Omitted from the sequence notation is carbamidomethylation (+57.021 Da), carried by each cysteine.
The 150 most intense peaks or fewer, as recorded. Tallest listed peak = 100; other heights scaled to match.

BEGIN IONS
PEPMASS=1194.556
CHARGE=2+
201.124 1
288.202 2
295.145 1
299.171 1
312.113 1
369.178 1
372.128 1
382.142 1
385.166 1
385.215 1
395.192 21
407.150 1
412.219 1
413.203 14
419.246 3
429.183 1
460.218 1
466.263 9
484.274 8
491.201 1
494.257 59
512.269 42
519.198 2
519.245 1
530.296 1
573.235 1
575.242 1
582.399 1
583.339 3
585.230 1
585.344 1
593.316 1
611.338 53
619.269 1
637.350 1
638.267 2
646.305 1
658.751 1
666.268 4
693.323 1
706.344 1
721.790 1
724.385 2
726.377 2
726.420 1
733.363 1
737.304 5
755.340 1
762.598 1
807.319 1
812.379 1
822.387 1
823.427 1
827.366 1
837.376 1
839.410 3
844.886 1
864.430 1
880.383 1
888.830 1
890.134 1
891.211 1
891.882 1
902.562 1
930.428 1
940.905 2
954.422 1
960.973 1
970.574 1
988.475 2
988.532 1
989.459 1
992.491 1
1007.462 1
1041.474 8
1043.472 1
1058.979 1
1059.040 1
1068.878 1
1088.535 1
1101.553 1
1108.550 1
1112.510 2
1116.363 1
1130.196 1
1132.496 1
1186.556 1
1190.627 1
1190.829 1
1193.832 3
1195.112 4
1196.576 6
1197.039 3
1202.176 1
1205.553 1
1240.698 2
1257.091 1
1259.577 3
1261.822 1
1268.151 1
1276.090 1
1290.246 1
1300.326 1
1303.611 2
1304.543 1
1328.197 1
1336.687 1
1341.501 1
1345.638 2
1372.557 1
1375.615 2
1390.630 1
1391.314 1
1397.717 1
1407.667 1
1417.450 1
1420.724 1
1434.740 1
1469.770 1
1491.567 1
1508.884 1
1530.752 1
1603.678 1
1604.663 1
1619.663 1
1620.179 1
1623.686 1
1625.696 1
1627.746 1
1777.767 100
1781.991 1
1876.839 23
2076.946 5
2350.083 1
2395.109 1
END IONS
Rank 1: [-17.0265]-QTVTVVPGGCFFASDDSFAMIR (confidence 99%)
Modified residues: cyclisation to pyroglutamate on the N-terminus | Elemental formula: C106H158N26O33S2 | Monoisotopic mass: 2387.0926 Da | Backbone bonds with an ion: 15 of 21 | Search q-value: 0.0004 | Precursor neutral mass: 2387.097 Da
Assignments: 1777.767 y16; 494.257 b5-H2O; 611.338 b6; 512.269 b5; 1876.839 y17; 395.192 b4-H2O; 413.203 b4; 1041.474 y9; 2076.946 y19; 666.268 int. PGGCFF; 419.246 y3; 1259.577 y11; 839.410 y7; 724.385 y6; 1112.510 y10; 988.475 y18++; 288.202 y2; 201.124 int. TV; 1088.535 y20++; 295.145 int. FF; 954.422 y8; 637.350 y5; 880.383 y16-H2O++; 822.387 y7-NH3; 930.428 y17-NH3++; 1623.686 y14

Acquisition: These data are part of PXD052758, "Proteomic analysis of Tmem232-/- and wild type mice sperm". The origin of the sample is Mus musculus. Sample conditions: material: sperm from caudal epididymis; time: 8 weeks old; multiplexed genotypes: Tmem232 knockout and wild type. Proteins were proteolysed with trypsin. Recorded on timsTOF Pro. The software merged each recognised isotope cluster into one peak at charge 1.